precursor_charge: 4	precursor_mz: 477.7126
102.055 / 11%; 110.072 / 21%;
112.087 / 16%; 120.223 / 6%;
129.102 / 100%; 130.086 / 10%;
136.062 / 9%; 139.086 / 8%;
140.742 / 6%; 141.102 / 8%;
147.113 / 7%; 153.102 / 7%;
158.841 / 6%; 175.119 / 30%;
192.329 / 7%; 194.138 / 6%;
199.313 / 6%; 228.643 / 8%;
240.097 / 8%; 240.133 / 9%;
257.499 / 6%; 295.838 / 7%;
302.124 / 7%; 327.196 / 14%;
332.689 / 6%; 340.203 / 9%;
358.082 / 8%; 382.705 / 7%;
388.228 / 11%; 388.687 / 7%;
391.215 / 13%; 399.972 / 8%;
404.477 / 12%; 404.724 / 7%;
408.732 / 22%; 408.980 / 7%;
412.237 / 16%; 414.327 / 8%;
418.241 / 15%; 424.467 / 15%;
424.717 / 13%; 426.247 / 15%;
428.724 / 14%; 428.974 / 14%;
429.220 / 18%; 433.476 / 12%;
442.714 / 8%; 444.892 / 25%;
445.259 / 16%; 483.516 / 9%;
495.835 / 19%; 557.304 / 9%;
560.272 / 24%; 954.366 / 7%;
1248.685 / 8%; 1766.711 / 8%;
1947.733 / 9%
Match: not identified
Neutral mass: 1906.821 Da

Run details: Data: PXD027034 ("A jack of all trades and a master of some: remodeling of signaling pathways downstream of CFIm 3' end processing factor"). This one is from Homo sapiens. Sample details: material: cultured cells (cell line). These spectra were measured on Q Exactive HF.